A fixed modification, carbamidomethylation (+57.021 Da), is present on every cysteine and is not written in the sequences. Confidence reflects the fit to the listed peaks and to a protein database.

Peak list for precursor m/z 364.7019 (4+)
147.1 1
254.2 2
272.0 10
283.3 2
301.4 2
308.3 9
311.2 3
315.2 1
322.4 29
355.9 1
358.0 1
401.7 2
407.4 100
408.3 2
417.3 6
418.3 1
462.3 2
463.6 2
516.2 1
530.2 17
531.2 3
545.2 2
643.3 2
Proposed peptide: RPEFIPYQHLR
Probability: 90%
Alternative assignments: nothing close
Modified residues: none | Chemical formula: C68H102N20O16 | Precursor error: +0.2 ppm | Share of listed intensity explained: 81% | Bonds covered: 3 of 10 | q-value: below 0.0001
Explained peaks: 407.4 y6 2+, 322.4 b5 2+, 530.2 b4, 272.0 y6 3+, 531.2 b4 M+1, 254.2 b2, 401.7 y9 3+

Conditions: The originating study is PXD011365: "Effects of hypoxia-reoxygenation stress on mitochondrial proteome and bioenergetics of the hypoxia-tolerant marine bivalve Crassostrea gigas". This sample is of Magallana gigas origin. Digestion enzyme: trypsin. Expect fragment mass errors of up to 0.5 m/z.